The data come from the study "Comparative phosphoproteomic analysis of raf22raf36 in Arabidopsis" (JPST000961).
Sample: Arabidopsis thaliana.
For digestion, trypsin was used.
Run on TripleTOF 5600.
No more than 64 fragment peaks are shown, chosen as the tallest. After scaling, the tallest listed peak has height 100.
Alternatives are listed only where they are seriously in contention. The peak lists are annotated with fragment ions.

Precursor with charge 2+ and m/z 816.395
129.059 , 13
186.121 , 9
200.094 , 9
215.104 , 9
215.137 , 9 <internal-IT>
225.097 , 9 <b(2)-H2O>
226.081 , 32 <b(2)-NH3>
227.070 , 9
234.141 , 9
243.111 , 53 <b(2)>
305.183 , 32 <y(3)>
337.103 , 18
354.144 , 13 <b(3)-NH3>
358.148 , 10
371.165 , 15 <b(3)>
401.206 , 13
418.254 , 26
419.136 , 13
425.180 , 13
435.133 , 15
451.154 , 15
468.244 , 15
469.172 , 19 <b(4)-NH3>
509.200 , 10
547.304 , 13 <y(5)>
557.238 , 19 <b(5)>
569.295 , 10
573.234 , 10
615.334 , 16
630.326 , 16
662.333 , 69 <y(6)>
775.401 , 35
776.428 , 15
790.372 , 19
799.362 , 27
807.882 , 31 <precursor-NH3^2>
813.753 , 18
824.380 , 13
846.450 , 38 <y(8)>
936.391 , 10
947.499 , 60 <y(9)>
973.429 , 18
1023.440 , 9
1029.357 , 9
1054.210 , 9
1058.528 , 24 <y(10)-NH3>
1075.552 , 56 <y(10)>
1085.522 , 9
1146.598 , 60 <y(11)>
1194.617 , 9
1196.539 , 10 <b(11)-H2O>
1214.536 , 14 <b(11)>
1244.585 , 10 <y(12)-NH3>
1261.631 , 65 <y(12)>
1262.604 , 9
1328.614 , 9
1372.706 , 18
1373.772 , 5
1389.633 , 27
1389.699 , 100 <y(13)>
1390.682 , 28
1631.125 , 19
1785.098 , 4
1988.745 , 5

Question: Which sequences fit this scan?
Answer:
1. NQQDAQTAIDEITGK - 99%